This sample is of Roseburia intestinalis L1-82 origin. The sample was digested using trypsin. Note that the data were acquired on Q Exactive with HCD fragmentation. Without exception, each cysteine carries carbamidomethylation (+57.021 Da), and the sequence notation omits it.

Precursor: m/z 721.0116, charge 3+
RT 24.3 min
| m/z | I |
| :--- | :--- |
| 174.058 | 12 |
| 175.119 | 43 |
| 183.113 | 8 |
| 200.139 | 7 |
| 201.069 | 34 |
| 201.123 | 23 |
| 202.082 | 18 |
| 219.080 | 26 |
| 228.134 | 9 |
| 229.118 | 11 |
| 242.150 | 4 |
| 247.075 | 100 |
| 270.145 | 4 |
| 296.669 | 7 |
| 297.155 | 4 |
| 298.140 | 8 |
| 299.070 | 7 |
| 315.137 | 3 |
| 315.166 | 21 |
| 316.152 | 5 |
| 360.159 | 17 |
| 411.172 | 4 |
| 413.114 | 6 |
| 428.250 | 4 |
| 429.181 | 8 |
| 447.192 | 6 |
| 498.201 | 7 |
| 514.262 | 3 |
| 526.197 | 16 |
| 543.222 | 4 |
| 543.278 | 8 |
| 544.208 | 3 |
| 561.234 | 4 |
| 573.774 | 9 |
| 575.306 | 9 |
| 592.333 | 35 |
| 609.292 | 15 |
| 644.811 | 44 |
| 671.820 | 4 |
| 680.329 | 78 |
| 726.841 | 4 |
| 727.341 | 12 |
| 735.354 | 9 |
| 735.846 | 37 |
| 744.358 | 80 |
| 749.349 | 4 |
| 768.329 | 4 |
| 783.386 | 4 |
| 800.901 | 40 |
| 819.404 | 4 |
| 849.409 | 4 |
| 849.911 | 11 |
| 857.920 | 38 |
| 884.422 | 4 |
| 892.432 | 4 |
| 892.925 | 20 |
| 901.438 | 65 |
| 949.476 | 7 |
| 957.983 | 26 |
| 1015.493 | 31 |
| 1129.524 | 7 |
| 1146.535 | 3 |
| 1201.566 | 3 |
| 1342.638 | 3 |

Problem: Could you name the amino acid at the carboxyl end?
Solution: R = arginine.

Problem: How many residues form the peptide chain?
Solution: 20 amino acid residues.

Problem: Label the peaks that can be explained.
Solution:
- y1, 175.119
- int LS-H2O, 183.113
- int NL-CO, 200.139
- int LS, 201.123
- int SN, 202.082
- a2, 219.080
- int NL, 228.134
- int DL, 229.118
- int LQ, 242.150
- b2, 247.075
- y4²⁺, 296.669
- int LSN-H2O, 297.155
- int DLS-H2O, 298.140
- int LSN, 315.166
- int DLS, 316.152
- b3, 360.159
- int LSNL, 428.250
- b4-H2O, 429.181
- b4, 447.192
- b5-H2O, 543.222
- b5-NH3, 544.208
- b5, 561.234
- y10²⁺, 573.774
- y4-NH3, 575.306
- y4, 592.333
- y11²⁺, 609.292
- y12²⁺, 644.811
- y13-NH3²⁺, 671.820
- y13²⁺, 680.329
- y14-H2O²⁺, 735.354
- y14-NH3²⁺, 735.846
- y14²⁺, 744.358
- y15²⁺, 800.901
- y16-NH3²⁺, 849.409
- y16²⁺, 857.920
- y17-H2O²⁺, 892.432
- y17-NH3²⁺, 892.925
- y17²⁺, 901.438
- y18-NH3²⁺, 949.476
- y18²⁺, 957.983
- b10, 1015.493
- y10, 1146.535

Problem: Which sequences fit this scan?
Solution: MDLSNLQAAAGSAHSDNFRR
Certainty: firm, 99%

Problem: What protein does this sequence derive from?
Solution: Large ribosomal subunit protein uL15 (rplO, C7GCY5), residues 1 to 20.

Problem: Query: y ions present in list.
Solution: y1, y4, y10, y11, y12, y13, y14, y15, y16, y17 and y18.

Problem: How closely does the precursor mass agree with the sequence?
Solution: Since the calculated m/z is 721.0116, the error works out to 0.0 ppm.